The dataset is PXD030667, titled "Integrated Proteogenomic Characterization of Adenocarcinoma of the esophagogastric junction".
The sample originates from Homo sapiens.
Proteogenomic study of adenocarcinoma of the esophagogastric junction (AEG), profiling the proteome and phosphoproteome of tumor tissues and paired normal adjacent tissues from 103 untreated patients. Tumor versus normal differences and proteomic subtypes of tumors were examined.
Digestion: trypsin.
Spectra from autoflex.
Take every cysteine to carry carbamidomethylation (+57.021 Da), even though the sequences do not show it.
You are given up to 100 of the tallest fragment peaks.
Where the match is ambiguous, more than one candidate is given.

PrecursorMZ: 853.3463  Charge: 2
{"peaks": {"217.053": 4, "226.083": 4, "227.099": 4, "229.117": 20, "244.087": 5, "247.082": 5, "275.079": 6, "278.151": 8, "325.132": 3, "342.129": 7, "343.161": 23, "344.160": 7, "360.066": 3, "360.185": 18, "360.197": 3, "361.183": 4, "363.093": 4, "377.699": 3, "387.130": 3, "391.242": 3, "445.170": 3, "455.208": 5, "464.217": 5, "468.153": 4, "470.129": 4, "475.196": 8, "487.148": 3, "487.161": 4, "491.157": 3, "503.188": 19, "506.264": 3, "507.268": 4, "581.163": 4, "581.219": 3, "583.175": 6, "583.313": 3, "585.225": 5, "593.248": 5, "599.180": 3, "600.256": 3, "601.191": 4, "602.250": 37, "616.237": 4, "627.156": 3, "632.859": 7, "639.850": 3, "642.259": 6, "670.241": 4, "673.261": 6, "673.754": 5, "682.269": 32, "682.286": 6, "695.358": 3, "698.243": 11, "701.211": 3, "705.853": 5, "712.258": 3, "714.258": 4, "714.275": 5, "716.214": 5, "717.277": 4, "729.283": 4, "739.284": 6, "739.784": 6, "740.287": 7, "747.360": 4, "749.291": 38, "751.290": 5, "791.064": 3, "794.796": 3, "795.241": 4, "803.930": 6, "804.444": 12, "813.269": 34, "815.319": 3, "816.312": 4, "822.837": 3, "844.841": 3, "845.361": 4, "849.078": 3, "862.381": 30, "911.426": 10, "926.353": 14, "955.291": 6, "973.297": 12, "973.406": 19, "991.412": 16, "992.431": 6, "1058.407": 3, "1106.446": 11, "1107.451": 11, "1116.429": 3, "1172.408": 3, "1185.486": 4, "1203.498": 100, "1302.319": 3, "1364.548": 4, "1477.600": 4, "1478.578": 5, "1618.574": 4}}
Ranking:
- VENCPDELY(+79.97)DIMK (prob. 99%)
Mods: phosphorylation on Y9
Formula: C69H109N16O28PS2
Calculated monoisotopic mass: 1704.6776 Da
Share of listed intensity explained: 62%
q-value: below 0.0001
Annotated peaks:
m/z 278.151: y2
m/z 391.242: y3
m/z 506.264: y4
m/z 749.291: y5
m/z 862.381: y6
m/z 991.412: y7
m/z 1106.446: y8
m/z 1203.498: y9
m/z 602.250: y9++
m/z 682.269: y10++
m/z 1477.600: y11
m/z 739.284: y11++
m/z 229.117: b2
m/z 343.161: b3
m/z 503.188: b4
m/z 600.256: b5
m/z 845.361: y6-NH3
m/z 973.406: y7-H2O
m/z 1185.486: y9-H2O
m/z 593.248: y9-H2O++
m/z 673.261: y10-H2O++
m/z 673.754: y10-NH3++
m/z 794.796: y12-H2O++
m/z 698.243: b6-NH3
m/z 475.196: a4
m/z 844.841: p-NH3++
m/z 275.079: int. NC
m/z 342.129: int. PDE
m/z 487.161: int. NCPD
m/z 601.191: int. DELY(+79.97)
m/z 813.269: int. PDELY(+79.97)D
m/z 739.784: y11++ 13C
m/z 740.287: y11++ 13C2
m/z 1107.451: y8 13C